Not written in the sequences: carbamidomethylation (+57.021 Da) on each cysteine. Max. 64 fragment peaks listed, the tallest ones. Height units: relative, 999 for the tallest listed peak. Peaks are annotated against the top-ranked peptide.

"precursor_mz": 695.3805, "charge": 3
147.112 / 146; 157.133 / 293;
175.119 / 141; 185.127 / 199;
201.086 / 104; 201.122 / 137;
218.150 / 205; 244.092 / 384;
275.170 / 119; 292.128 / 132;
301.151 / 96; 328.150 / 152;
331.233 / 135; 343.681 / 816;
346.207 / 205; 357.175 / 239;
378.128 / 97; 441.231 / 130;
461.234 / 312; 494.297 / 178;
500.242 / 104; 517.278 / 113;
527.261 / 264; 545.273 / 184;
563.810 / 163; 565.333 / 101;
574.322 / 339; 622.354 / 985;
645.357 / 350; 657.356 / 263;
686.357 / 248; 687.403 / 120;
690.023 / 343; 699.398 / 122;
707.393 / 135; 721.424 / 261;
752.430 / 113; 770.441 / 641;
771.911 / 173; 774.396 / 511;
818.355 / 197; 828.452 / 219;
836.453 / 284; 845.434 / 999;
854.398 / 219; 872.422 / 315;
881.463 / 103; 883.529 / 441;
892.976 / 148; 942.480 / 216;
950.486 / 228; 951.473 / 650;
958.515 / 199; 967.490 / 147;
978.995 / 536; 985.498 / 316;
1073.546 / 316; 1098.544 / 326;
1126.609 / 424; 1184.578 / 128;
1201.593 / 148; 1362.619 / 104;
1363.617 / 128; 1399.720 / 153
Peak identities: {"147.112": "y1", "275.170": "y2", "346.207": "y3", "461.234": "y4", "574.322": "y5", "645.357": "y6", "774.396": "y7", "845.434": "y8", "958.515": "y9", "1073.546": "y10", "1201.593": "y11", "185.127": "b2", "657.356": "b6", "770.441": "b7", "883.529": "b8", "1126.609": "b10", "563.810": "b10++", "1184.578": "y11-NH3", "752.430": "b7-H2O", "157.133": "a2", "357.175": "int(DQL)"}
Proposed sequence: ALTKDQLIQDIAEAIDAQK (99%)
Mods: none
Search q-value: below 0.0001
Neutral mass: 2083.120 Da

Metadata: Species: Pseudomonas aeruginosa PAO1. Digestion of the proteins employed trypsin. The experiment used Q Exactive as its mass spectrometer.